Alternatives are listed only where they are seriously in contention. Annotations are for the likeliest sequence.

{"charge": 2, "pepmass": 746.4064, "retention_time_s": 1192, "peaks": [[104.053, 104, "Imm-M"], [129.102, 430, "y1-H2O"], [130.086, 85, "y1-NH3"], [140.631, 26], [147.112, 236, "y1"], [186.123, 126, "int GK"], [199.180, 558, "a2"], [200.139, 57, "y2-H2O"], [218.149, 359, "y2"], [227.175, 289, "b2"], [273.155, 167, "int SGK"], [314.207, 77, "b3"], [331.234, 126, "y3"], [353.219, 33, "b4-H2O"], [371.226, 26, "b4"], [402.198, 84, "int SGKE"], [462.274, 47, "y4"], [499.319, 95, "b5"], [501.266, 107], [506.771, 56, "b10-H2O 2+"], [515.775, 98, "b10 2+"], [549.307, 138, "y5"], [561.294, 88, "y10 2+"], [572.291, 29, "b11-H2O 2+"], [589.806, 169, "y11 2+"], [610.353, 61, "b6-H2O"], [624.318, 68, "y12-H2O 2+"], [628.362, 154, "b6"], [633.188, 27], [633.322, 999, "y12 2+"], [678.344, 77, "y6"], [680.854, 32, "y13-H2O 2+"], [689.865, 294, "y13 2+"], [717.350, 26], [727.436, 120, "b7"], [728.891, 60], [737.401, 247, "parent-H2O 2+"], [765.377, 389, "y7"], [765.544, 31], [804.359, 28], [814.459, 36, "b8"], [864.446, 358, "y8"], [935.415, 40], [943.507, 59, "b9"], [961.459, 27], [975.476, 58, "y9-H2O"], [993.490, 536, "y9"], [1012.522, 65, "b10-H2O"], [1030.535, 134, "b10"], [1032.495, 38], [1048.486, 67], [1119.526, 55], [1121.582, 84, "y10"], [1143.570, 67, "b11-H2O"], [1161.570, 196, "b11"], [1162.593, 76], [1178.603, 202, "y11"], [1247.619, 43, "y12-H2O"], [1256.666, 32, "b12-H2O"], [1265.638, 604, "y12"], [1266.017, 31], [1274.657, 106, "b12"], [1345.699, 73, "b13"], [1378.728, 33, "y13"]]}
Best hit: LLSGKEVSESMLAK
Certainty: 99%
Elemental formula: C64H114N16O22S
Calculated mass: 1490.8014 Da
Share of listed intensity explained: 93%
Bond coverage: 13 of 13
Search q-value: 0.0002
From protein: Bifunctional protein FolD (folD, A0A4P9CB19)
Residues: 5-18
Species: Eubacterium maltosivorans
Observed mass: 1490.798 Da

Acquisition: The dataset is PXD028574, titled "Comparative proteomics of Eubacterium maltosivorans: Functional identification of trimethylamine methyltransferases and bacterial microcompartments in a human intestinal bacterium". Sample organism: Eubacterium maltosivorans. Conditions of this sample: material: cells; medium: basal medium with 2.5 g/L peptone and 2.5 g/L yeast extract; time: late exponential phase. The peptides result from digestion with trypsin. Spectra from Orbitrap Exploris 480, fragmentation method HCD.